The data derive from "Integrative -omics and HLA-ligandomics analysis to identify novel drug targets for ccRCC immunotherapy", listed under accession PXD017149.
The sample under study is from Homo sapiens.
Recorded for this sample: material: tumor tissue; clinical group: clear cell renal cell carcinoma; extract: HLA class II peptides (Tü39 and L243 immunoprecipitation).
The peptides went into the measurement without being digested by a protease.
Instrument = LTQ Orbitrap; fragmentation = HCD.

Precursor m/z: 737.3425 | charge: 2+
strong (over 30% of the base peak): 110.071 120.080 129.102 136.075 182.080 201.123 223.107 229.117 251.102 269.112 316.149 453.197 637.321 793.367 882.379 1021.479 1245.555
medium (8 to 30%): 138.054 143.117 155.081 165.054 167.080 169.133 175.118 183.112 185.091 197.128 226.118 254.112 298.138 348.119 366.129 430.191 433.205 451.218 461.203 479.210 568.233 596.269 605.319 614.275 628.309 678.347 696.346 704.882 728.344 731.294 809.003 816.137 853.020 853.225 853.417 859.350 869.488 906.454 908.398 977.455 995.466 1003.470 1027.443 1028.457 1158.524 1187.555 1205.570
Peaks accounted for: 182.080 [y1], 269.112 [y2], 453.197 [y4], 882.379 [y8], 995.466 [y9], 1158.524 [y10], 1245.555 [y11], 229.117 [b2], 316.149 [b3], 479.210 [b4], 906.454 [b8], 1021.479 [b9], 1205.570 [b11], 251.102 [y2-H2O], 977.455 [y9-H2O], 614.275 [y11-H2O++], 298.138 [b3-H2O], 461.203 [b4-H2O], 1003.470 [b9-H2O], 1187.555 [b11-H2O], 201.123 [a2], 451.218 [a4], 167.080 [internal-PS-H2O], 185.091 [internal-PS], 348.119 [internal-DSY-H2O], 366.129 [internal-DSY], 430.191 [internal-KADD], 136.075 [immonium Y]
Sequence: IDSYIKADDPSSY
Confidence in the match: confident, 99%
Modified residues: none
Theoretical neutral mass: 1472.6671 Da
Backbone bonds with an ion: 8 of 12
Protein: Clathrin heavy chain 1 (CLTC, Q00610)
Protein positions: 1125-1137
Protein's organism: Homo sapiens
Measured neutral mass: 1472.670 Da
Residues whose order the peaks leave open: I1-D2, K6-D8, P10-S11